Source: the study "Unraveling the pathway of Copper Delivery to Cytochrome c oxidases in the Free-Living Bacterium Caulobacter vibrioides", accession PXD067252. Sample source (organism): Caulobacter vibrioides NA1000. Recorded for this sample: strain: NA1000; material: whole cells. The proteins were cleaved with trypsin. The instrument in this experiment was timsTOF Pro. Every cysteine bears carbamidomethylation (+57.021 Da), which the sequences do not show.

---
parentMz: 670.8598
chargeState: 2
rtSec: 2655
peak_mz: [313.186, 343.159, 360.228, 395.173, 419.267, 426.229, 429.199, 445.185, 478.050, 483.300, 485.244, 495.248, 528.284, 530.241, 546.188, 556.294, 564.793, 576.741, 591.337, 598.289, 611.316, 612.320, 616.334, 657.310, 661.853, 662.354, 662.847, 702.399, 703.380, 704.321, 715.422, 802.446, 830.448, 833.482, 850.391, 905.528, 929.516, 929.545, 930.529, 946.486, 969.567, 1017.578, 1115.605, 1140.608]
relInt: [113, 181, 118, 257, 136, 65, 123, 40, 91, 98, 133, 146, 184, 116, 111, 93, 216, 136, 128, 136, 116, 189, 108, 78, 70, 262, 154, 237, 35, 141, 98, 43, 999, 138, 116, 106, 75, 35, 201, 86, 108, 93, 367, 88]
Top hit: QPWVQDLLWR
Reliability: 90%
Mods: none
Chemical formula: C64H93N17O15
Precursor mass error: +1.0 ppm
Intensity explained: 40%
Cleavages seen: 4 of 9
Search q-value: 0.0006
Organism: Caulobacter vibrioides
Measured neutral mass: 1339.705 Da
Fragment annotation: y6 830.448, y8 1115.605, parent-NH3(2+) 662.354, b3-NH3 395.173, y5 702.399, DLLW internal 528.284, VQD internal 343.159, y7 929.516, parent-H2O(2+) 661.853